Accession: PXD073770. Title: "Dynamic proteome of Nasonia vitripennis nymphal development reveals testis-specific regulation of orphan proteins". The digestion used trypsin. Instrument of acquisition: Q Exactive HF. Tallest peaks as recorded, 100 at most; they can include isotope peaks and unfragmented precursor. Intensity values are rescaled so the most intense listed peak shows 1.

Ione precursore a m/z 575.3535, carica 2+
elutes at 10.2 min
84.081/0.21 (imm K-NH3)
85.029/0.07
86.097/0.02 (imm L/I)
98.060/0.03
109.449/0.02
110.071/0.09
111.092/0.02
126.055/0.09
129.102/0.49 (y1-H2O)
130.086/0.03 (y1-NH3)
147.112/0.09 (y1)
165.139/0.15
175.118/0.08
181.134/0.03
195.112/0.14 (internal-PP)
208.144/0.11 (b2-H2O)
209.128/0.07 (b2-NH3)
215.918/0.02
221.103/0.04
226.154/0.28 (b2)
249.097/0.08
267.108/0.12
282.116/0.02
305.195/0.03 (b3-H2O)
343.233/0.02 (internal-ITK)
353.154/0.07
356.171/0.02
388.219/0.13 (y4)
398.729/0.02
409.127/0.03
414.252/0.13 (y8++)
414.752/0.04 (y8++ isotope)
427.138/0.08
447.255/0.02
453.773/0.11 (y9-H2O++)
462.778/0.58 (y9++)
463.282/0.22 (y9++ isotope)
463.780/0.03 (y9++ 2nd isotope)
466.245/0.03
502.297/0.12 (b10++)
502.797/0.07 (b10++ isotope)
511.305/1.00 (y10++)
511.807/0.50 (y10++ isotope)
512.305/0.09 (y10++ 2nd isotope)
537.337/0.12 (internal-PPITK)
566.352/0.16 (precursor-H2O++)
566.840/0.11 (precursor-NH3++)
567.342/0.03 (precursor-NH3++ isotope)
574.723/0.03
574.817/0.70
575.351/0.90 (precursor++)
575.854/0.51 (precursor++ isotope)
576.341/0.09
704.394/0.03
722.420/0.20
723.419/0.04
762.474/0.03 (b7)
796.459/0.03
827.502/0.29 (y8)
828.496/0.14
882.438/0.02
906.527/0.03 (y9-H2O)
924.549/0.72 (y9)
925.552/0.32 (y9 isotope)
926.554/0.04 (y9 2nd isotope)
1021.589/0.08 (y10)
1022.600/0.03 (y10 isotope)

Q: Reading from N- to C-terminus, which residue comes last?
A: Lysine, i.e. K.

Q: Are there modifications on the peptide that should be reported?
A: No reportable modification.

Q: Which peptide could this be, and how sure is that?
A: KPPPITKPGSK
Confidence: confident, 99%